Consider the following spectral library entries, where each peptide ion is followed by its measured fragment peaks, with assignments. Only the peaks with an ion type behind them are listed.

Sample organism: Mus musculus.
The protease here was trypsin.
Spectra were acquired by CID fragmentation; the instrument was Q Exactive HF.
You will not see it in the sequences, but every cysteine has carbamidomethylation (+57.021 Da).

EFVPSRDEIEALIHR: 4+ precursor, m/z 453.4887
312.1776 34 y2
425.2617 92 y3
488.2105 11 internal SRDE
538.3427 57 y4
585.2641 85 internal PSRDE
609.3854 74 y5
699.3595 9 b6-NH3
709.8675 10 y12-NH3^2
718.3948 70 y12^2
738.4287 47 y6
1338.7096 20 y11
1435.7754 100 y12
Confidence: 0.99

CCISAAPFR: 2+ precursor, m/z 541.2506
293.0729 7 a2
303.0578 5 b2-H2O
321.0666 16 b2
402.2134 14 y3-NH3
419.2373 15 y3
434.1569 8 b3
490.2763 19 y4
521.1874 5 b4
561.3126 28 y5
592.2241 4 b5
648.3467 100 y6
761.4315 71 y7
921.4650 15 y8
Confidence: 0.99

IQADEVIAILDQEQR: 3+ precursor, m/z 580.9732
303.1792 16 y2
316.1129 17 internal ADE
415.1949 9 y3-NH3
428.2217 6 b4
432.2211 9 y3
543.2510 25 y4-NH3
557.2583 15 b5
560.2761 35 y4
628.3313 8 a6
656.3278 58 b6
658.2813 6 y5-NH3
675.3036 77 y5
769.4117 12 b7
788.3893 100 y6
840.4500 35 b8
883.4555 12 y7-H2O
901.4750 45 y7
972.5092 30 y8
Confidence: 0.99

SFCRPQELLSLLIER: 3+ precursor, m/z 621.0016
235.1117 6 b2
355.1619 6 internal PQE
417.2451 14 y3
530.3269 38 y4
551.2371 6 b4
643.4115 23 y5
730.4449 100 y6
776.3550 15 b6
843.5302 31 y7
887.4893 6 y14^2
905.4045 21 b7
990.4815 14 a8
1018.4777 16 b8
1626.9127 41 y13
Confidence: 0.99